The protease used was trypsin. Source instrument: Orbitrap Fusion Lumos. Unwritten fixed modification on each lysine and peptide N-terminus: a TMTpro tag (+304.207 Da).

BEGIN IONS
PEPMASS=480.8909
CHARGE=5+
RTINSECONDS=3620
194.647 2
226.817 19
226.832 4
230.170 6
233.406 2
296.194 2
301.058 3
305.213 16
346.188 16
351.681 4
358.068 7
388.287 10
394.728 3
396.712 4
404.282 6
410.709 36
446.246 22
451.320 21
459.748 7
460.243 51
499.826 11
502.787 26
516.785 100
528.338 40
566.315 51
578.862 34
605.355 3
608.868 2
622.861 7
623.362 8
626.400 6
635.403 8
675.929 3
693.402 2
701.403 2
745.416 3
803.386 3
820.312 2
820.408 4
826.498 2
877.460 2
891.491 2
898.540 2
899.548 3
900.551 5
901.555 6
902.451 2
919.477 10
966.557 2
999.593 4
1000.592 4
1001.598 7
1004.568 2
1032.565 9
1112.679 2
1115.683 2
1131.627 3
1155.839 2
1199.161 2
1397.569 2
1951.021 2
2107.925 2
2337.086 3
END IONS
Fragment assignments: {"y1 +K": 451.320, "y3^2+ +KD": 499.826, "y4^2+ +G": 528.338, "y5^2+ +T": 578.862, "y6^2+ +L": 635.403, "b3^2+ +RDD": 346.188, "b4 +E": 820.408, "b4^2+": 410.709, "b5 +V": 919.477, "b5^2+": 460.243, "b6 +I": 1032.565, "b6^2+": 516.785, "b7 +V": 1131.627, "b7^2+": 566.315, "b8^2+ +L": 622.861, "y6-H2O^2+": 626.400, "y7-H2O^2+": 675.929, "b4-NH3": 803.386, "b5-NH3": 902.451, "b12-H2O^2+": 966.557, "a6": 1004.568, "internal-GKD": 605.355, "intact tag": 305.213, "b8^2+ 13C": 623.362}
ID: RDDEVIVLTGKDK, probability 0.99
Modifications: only the fixed ones
Elemental formula: C87[13C]21H185N21[15N]6O32
Theoretical neutral mass: 2399.4206 Da
Backbone bonds with an ion: 9 of 12
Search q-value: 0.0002
Residues whose order the peaks leave open: R1-D3, K11-D12